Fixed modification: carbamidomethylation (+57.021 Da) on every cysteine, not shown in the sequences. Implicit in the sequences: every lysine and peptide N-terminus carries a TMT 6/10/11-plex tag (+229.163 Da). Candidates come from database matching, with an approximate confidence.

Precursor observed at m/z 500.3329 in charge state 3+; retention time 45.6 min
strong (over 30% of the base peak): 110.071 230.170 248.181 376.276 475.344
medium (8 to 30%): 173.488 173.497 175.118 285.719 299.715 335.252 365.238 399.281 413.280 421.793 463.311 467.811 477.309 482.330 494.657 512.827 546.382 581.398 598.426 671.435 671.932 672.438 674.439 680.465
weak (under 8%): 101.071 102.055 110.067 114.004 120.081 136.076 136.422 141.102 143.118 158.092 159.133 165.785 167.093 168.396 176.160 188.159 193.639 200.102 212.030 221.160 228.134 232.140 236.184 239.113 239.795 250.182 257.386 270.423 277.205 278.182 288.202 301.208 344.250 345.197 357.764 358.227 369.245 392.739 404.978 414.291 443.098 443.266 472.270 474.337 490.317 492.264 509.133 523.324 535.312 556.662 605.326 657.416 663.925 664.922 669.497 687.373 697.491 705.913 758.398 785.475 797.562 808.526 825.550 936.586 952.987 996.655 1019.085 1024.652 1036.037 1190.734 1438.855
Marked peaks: 101.07 = Q immonium | 193.64 = b1^2 | 230.17 = intact tag | 250.18 = b2^2 | 299.72 = b3^2 | 376.28 = y1 | 413.28 = b5^2 | 475.34 = y2 | 477.31 = b6^2 | 482.33 = b2-NH3 | 494.66 = precursor-NH3^3 | 512.83 = b7^2 | 546.38 = y3 | 581.40 = b3-NH3 | 598.43 = b3 | 657.42 = y4-NH3 | 669.50 = a4 | 674.44 = y4 | 680.47 = b4-NH3 | 697.49 = b4 | 785.48 = y5-NH3 | 808.53 = b5-NH3 | 825.55 = b5 | 936.59 = b6-NH3 | 996.66 = a7 | 1024.65 = b7
Interpretation: RLVVQQAVK
Reliability: almost certain, 99%
Calculated mass: 1497.9761 Da; Mass error: +0.5 ppm; Neutral mass: 1497.977 Da; Order not shown by the fragments: none

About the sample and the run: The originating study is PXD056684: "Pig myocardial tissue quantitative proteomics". The sample was prepared from Sus scrofa domesticus. Experimental condition: strain: Large White; material: myocardial tissue. The sample was digested using trypsin. Note that the data were acquired on Orbitrap Fusion with HCD fragmentation.